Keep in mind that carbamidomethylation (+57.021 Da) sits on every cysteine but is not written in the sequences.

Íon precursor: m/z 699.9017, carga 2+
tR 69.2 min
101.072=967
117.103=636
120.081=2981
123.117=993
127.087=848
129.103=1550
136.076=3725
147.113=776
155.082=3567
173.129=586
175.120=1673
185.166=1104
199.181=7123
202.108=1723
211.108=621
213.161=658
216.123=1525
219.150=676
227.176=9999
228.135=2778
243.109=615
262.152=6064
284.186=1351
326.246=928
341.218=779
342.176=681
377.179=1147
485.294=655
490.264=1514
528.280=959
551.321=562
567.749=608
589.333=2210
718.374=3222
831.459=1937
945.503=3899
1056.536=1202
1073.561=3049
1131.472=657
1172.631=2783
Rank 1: ILVQNLEVLDSR - secure
Modified residues: none
Precursor mass error: +0.7 ppm
Measured neutral mass: 1397.789 Da
Identified fragments: b2 = 227.176, a2 = 199.181, y2 = 262.152, y8 = 945.503, y6 = 718.374, y9 = 1073.561, y10 = 1172.631, internal VQ = 228.135, y5 = 589.333, y7 = 831.459, y1 = 175.120, y4 = 490.264, y9-NH3 = 1056.536, y3 = 377.179, internal LV-CO = 185.166, immonium Q = 101.072, y9-H2O++ = 528.280, b3 = 326.246, internal LVQ = 341.218, internal VQN = 342.176, internal LV = 213.161, internal QN = 243.109, b5-NH3 = 551.321

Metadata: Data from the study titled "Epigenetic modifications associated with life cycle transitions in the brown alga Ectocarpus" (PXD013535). Source species: Ectocarpus siliculosus. Sample conditions: strain: Ec32; material: histones from isolated nuclei; extract: acid-extracted histones, SDS-PAGE gel band, protease digest. The protease here was trypsin. Setup: Q Exactive HF-X, HCD.